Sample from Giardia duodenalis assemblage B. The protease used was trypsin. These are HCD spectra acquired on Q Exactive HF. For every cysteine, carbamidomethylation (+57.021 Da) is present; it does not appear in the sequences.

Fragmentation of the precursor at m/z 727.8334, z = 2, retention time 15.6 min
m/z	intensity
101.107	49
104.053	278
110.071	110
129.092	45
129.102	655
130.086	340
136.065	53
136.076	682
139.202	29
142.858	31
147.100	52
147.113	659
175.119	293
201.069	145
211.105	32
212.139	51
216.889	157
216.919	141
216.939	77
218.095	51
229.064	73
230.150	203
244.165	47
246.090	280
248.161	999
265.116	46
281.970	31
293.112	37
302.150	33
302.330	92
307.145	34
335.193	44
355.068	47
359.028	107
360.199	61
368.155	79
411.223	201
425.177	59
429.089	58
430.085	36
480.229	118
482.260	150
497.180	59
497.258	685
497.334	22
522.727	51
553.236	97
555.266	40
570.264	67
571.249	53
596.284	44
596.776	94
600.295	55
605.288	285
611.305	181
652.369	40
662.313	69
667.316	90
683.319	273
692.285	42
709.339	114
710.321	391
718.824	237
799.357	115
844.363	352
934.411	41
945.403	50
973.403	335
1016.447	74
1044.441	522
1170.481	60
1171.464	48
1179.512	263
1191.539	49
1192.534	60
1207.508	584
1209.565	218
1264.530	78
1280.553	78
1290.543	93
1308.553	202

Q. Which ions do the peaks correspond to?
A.
mz,ion
101.107,immonium K
104.053,immonium M
129.102,y1-H2O
130.086,y1-NH3
136.076,immonium Y
147.113,y1
218.095,a2
229.064,b2-NH3
230.150,y2-H2O
246.090,b2
248.161,y2
265.116,internal-YT
411.223,y3
482.260,y4
522.727,b9++
596.284,y10-H2O++
596.776,y10-NH3++
600.295,b5
605.288,y10++
611.305,y5
662.313,y11++
718.824,prec-H2O++
844.363,b7
945.403,a8
973.403,b8
1016.447,a9
1044.441,b9
1179.512,a10
1207.508,b10
1209.565,y10
1280.553,a11
1290.543,b11-H2O
1308.553,b11

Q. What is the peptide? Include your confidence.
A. MNPTREDEAYTK [near certain]

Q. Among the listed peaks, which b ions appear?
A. b2, b5, b7, b8, b9, b10 and b11.

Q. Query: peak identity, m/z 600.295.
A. You are looking at b5 at m/z 600.295, which corresponds to the first 5 residues (MNPTR), charge 1+.

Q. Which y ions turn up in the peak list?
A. y1, y2, y3, y4, y5, y10 and y11.